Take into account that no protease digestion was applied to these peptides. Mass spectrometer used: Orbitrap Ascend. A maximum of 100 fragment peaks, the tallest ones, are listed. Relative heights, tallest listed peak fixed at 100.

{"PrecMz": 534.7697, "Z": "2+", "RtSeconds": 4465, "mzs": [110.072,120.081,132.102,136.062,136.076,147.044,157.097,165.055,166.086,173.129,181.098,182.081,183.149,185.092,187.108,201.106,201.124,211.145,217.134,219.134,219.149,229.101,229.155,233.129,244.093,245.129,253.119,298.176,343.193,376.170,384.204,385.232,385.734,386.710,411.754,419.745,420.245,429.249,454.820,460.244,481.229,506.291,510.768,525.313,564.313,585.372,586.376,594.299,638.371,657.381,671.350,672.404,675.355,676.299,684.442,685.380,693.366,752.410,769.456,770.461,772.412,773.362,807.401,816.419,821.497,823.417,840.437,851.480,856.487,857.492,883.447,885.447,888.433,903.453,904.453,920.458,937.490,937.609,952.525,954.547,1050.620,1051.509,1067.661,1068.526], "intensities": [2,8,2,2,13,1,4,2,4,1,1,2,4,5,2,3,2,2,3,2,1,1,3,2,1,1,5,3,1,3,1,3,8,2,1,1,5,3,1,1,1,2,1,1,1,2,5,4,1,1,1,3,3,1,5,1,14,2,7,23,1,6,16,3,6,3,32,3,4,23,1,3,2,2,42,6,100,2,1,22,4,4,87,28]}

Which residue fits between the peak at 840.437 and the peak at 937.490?
A residue mass of 97.053, that of proline (P), matches the observed gap of 97.053.

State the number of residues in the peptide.
A total of 9 residues.

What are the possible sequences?
MPFVRGQSF
Reliability: near certain, 99%
Also possible: n/a

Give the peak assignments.
166.086 y1+ +F, 253.119 y2+ +S, 594.299 y5+ +RGQ, 693.366 y6+ +V, 840.437 y7+ +F, 937.490 y8+ +P, 229.101 b2+ +MP, 376.170 b3+ +F, 816.419 b7+, 903.453 b8+ +S, 675.355 y6-H2O+, 823.417 y7-NH3+, 920.458 y8-NH3+, 460.244 y8-H2O++, 885.447 b8-H2O+, 201.106 a2+, 1068.526 precursor+, 685.380 int. PFVRGQ, 120.081 F immonium

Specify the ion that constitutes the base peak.
The signal at m/z 937.490 corresponds to y8+, namely the last 8 residues (PFVRGQSF), charge 1+.

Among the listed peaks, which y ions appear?
y1, y2, y5, y6, y7 and y8.